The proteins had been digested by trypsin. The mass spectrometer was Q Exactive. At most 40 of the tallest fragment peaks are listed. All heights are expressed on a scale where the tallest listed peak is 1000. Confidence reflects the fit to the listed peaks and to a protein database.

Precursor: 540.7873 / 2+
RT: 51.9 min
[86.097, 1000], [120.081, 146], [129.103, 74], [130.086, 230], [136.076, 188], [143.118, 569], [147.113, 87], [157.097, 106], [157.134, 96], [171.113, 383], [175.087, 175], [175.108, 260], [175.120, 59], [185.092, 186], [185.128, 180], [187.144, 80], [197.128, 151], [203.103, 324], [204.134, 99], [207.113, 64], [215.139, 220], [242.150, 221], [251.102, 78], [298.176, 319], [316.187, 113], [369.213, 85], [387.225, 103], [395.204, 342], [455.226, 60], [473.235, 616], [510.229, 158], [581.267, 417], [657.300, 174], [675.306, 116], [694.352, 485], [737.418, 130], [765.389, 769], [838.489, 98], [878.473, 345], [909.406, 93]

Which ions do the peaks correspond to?
86.097 = L/I immonium; 136.076 = Y immonium; 157.134 = int(IA-CO); 175.108 = a2; 175.120 = y1; 185.092 = b2-H2O; 185.128 = int(IA); 187.144 = int(TI-CO); 197.128 = int(TI-H2O); 203.103 = b2; 215.139 = int(TI); 298.176 = b3-H2O; 316.187 = b3; 369.213 = b4-H2O; 387.225 = b4; 395.204 = y3; 510.229 = y4; 581.267 = y5; 694.352 = y6; 765.389 = y7; 878.473 = y8

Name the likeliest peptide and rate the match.
TTIALADYGR (confidence 99%)

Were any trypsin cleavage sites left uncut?
Zero missed sites.